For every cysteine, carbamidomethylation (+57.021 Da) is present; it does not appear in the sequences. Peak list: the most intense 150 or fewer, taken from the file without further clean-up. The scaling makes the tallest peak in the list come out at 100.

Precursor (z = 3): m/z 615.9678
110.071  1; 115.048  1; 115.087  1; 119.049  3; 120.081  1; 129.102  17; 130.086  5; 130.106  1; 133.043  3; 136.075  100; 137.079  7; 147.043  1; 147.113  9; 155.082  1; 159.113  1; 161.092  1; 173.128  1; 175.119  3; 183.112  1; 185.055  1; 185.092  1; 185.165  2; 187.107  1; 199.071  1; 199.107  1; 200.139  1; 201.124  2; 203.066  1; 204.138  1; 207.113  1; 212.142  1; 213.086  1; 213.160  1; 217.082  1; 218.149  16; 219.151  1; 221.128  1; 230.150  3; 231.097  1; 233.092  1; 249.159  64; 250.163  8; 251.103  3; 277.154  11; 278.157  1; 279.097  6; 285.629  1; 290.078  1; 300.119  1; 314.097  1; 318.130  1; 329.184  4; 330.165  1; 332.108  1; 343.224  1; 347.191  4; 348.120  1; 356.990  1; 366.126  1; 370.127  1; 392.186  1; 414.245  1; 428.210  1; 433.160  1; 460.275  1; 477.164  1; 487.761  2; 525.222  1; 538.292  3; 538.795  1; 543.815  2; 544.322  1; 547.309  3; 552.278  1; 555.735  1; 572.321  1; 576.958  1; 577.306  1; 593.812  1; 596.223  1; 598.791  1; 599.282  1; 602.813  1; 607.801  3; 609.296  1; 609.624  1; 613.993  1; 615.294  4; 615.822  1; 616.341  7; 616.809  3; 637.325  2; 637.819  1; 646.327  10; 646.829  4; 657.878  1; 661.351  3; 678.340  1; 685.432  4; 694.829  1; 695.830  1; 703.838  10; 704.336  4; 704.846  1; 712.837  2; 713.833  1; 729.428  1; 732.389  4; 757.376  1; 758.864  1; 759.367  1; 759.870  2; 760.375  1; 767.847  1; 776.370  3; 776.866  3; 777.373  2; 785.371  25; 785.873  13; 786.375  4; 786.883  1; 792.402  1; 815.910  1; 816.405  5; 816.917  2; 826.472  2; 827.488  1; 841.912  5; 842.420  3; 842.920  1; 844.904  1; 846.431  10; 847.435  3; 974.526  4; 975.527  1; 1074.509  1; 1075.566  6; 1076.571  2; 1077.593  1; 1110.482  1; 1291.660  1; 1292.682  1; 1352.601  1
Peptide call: YLYDSETKNANSLEAK
Confidence: 0.99
Also possible: none
Modifications: none
Precursor error: +1.3 ppm
Explained intensity: 81%
Bonds covered: 15 of 15
Protein match: Matrilysin (MMP7, P09237)
Taxon: Homo sapiens
Residues the ladder does not order: none
Fragment annotation: 136.075 -> imm. Y, 249.159 -> a2, 785.371 -> y14^2, 129.102 -> y1-18, 218.149 -> y2, 785.873 -> y14^2 iso1, 277.154 -> b2, 646.327 -> y12^2, 703.838 -> y13^2, 846.431 -> y8, 147.113 -> y1, 250.163 -> a2 iso1, 137.079 -> imm. Y iso1, 279.097 -> internal-YD, 1075.566 -> y10, 130.086 -> y1-17, 841.912 -> y15^2, 974.526 -> y9, 646.829 -> y12^2 iso1, 347.191 -> y3, 786.375 -> y14^2 iso2, 704.336 -> y13^2 iso1, 329.184 -> y3-18, 732.389 -> y7, 547.309 -> y5, 661.351 -> y6, 776.866 -> y14-17^2, 538.292 -> y10^2, 847.435 -> y8 iso1, 842.420 -> y15^2 iso1, 776.370 -> y14-18^2, 230.150 -> internal-TK, 251.103 -> internal-YD-28, 487.761 -> y9^2, 777.373 -> y14-17^2 iso1, 201.124 -> y2-17, 637.325 -> y12-18^2, 1076.571 -> y10 iso1, 200.139 -> y2-18, 217.082 -> internal-SE, 314.097 -> internal-DSE-18, 278.157 -> b2 iso1, 975.527 -> y9 iso1, 348.120 -> internal-YDS-18, 231.097 -> internal-ET, 842.920 -> y15^2 iso2, 786.883 -> y14^2 iso3, 602.813 -> y11^2, 318.130 -> internal-SET, 332.108 -> internal-DSE, 330.165 -> y3-17, 637.819 -> y12-17^2, 130.106 -> y1-18 iso1, 203.066 -> internal-DS, 538.795 -> y10^2 iso1, 460.275 -> y4, 1291.660 -> y12, 199.071 -> internal-SE-18, 366.126 -> internal-YDS, 219.151 -> y2 iso1, 694.829 -> y13-18^2, 185.055 -> internal-DS-18, 593.812 -> y11-18^2, 300.119 -> internal-SET-18, 213.086 -> internal-ET-18

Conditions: Sample organism: Homo sapiens. Sample conditions: material: urine; clinical group: healthy; extract: protein fraction (ultrafiltration retentate, digested); fraction: fraction 6; method: LC-MS/MS, Q Exactive. How were the ions fragmented? By HCD.